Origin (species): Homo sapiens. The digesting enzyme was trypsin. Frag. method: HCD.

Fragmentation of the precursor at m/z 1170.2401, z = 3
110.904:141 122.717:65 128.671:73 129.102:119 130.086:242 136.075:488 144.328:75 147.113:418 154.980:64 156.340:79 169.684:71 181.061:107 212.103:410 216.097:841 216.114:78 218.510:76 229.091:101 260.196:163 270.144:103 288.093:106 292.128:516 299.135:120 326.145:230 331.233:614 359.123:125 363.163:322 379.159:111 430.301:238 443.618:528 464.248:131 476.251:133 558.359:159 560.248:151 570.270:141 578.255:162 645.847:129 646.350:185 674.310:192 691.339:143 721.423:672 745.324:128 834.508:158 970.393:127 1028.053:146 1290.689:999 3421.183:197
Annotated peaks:
147.113 → y1
260.196 → y2
331.233 → y3
430.301 → y4
558.359 → y5
721.423 → y6
834.508 → y7
1290.689 → y11
645.847 → y11(2+)
216.097 → b2
379.159 → b3
578.255 → b5
691.339 → b6
129.102 → y1-H2O
130.086 → y1-NH3
560.248 → b5-H2O
674.310 → b6-NH3
212.103 → int(PN)
229.091 → int(NN)
292.128 → int(QY)
299.135 → int(PNS)
326.145 → int(PNN)
363.163 → int(YQA)
476.251 → int(YQAL)
570.270 → int(PNNMI)
136.075 → immonium Y
646.350 → y11(2+)+i
Ranking:
- SQYQALSQDPNSLSNLDQDLPNNMIYQVAIK picked at isotope +1	0.85
- another sequence or form	0.15
Modifications: none; Molecular formula: C151H239N41O53S; Monoisotopic mass: 3506.6988 Da; Source protein: UDP-glucose:glycoprotein glucosyltransferase 2 (UGGT2, Q9NYU1); Location: 1411-1441; Species: Homo sapiens; Observed mass: 3507.698 Da (M+1 peak); Residues the ladder does not order: S1-Q2, Q4-A5, S7-L20, P21-M24